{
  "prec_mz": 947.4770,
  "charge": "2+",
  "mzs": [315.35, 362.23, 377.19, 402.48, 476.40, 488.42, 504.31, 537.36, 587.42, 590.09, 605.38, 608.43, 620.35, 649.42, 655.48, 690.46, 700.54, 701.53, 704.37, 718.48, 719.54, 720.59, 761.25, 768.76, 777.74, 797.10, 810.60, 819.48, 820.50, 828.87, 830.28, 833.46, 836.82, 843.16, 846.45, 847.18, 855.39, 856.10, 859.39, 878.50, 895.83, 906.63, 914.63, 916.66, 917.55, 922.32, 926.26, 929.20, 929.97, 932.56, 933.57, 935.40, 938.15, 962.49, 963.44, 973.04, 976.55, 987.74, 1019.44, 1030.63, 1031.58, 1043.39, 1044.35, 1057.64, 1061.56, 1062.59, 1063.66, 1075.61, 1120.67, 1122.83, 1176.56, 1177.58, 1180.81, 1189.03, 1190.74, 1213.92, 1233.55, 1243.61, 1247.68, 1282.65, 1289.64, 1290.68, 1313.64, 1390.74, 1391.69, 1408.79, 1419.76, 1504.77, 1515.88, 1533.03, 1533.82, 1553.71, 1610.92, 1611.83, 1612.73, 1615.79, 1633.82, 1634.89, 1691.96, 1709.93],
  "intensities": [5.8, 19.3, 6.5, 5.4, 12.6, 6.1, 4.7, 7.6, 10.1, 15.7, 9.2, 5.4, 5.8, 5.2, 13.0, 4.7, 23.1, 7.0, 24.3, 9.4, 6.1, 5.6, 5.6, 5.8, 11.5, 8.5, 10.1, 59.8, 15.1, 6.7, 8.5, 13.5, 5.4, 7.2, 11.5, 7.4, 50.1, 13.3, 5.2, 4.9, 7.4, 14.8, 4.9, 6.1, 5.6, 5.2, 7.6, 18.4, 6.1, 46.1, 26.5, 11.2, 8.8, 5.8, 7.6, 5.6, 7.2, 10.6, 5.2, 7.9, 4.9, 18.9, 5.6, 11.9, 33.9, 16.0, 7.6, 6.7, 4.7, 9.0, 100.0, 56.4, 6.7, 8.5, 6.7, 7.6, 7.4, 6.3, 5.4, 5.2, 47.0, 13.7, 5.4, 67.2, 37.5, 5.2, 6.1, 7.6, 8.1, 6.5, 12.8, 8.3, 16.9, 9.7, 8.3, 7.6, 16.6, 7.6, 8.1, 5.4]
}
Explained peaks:
| m/z | ion |
|---|---|
| 362.23 | y4 |
| 704.37 | y7 |
| 819.48 | y8 |
| 932.56 | y9 |
| 1061.56 | y10 |
| 1176.56 | y11 |
| 1289.64 | y12 |
| 1390.74 | y13 |
| 1553.71 | y14 |
| 777.74 | y14++ |
| 1610.92 | y15 |
| 1709.93 | y16 |
| 855.39 | y16++ |
| 504.31 | b5 |
| 605.38 | b6 |
| 718.48 | b7 |
| 833.46 | b8 |
| 962.49 | b9 |
| 1075.61 | b10 |
| 1190.74 | b11 |
| 1419.76 | b13 |
| 1633.82 | b15 |
| 797.10 | y15-H2O++ |
| 846.45 | y16-H2O++ |
| 587.42 | b6-H2O |
| 700.54 | b7-H2O |
| 1057.64 | b10-H2O |
| 1615.79 | b15-H2O |
| 476.40 | a5 |
| 690.46 | a7 |
| 1504.77 | a14 |
| 701.53 | b7-H2O isotope |
| 820.50 | y8 isotope |
| 933.57 | y9 isotope |
| 1062.59 | y10 isotope |
| 1177.58 | y11 isotope |
| 1290.68 | y12 isotope |
| 1391.69 | y13 isotope |
| 1611.83 | y15 isotope |
| 1634.89 | b15 isotope |
Top hit: LAVGYTLDELDNDITGGK
Confidence: 99%
Not ruled out: none
Mods: none
Molecular formula: C82H132N20O31
Monoisotopic mass: 1892.9367 Da
Matched intensity: 65%
Bonds covered: 13 of 17
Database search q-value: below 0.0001
Order not fixed by the main ion series: L1-A2, N12-D13, G16-K18

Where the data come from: The study covers Bathymodiolus thermophilus and Bathymodiolus azoricus. Conditions of this sample: material: gill tissue. The protease here was trypsin. The fragment scans are low resolution (about ±0.5 m/z).